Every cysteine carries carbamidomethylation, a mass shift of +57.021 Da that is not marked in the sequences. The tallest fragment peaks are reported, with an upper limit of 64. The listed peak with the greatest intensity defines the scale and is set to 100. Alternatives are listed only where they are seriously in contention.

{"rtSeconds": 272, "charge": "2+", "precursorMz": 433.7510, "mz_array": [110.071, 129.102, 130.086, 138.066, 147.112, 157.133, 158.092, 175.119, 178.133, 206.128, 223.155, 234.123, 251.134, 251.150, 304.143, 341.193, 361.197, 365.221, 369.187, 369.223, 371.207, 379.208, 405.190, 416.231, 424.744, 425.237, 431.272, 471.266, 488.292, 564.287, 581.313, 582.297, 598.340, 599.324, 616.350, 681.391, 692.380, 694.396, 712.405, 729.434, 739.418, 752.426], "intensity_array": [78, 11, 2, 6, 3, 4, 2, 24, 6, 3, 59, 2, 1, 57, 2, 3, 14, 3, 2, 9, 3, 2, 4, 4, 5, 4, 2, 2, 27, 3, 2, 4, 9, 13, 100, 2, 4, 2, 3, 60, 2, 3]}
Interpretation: HLEGVRR (confidence 0.80)
Observed mass: 865.487 Da
Peaks accounted for: [(175.119, "y1"), (616.350, "y5"), (729.434, "y6"), (365.221, "y6(2+)"), (251.150, "b2"), (692.380, "b6"), (158.092, "y1-NH3"), (598.340, "y5-H2O"), (599.324, "y5-NH3"), (712.405, "y6-NH3"), (223.155, "a2"), (424.744, "p-H2O(2+)"), (425.237, "p-NH3(2+)"), (110.071, "imm H")]

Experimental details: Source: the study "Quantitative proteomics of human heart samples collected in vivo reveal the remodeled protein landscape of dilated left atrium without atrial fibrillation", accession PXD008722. Taxon: Homo sapiens. Experimental condition: material: right atrium biopsy; clinical group: mitral valve regurgitation; fraction: 12. Proteolytic enzyme: trypsin. Acquisition details: instrument Q Exactive, fragmentation HCD.